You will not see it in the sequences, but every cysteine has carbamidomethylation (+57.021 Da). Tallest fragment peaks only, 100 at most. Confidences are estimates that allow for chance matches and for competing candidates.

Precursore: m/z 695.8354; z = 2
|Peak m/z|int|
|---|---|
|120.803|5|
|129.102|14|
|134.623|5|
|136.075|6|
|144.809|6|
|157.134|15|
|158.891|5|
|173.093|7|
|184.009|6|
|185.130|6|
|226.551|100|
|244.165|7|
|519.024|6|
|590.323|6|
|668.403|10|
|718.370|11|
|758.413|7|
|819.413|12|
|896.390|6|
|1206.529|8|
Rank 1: ALEEETGAVCVGR 0.90
Elemental formula: C56H95N17O22S
Intensity explained: 21%
Bond coverage: 3 of 12
Peak labels:
- 157.134: a2
- 819.413: y8
- 718.370: y7
- 1206.529: y11
- 185.130: b2

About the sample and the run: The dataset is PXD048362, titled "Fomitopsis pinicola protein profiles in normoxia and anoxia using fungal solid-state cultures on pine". Organism: Fomitopsis pinicola. Protease for the digest: trypsin. The peptides were measured on Orbitrap Exploris 480.